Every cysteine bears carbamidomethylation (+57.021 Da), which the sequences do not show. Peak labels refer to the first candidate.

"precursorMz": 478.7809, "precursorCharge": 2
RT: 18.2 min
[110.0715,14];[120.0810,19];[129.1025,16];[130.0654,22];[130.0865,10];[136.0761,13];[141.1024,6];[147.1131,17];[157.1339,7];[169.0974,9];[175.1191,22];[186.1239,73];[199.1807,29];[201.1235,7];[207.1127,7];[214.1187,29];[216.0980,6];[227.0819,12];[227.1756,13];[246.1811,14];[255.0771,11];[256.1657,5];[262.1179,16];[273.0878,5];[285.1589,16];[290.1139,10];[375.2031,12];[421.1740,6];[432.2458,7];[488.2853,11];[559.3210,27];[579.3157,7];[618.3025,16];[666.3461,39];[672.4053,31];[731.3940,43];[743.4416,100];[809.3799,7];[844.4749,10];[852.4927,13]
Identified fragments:
y1 +R 175.1191
y3 +AE 375.2031
y4 +L 488.2853
y5 +A 559.3210
y6 +L 672.4053
y7 +A 743.4416
b2 +NV 214.1187
b3 +A 285.1589
a2 186.1239
int(ALA) 256.1657
Peptide call: NVALALAER
Assignment confidence: 0.99
Modified residues: none | Elemental formula: C41H73N13O13 | Error: +2.3 ppm | Intensity explained: 44% | Backbone bonds with an ion: 6 of 8 | Taxon: Vibrio cholerae | Observed mass: 955.547 Da | Residues whose order the peaks leave open: N1-V2, A7-E8

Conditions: The sample was taken from Vibrio cholerae O1 biovar El Tor str. N16961. The sample: strain: N16961; material: membrane fraction; fraction: gel band 10. Peptides were produced with trypsin as the protease. Data acquired on Orbitrap Fusion Lumos.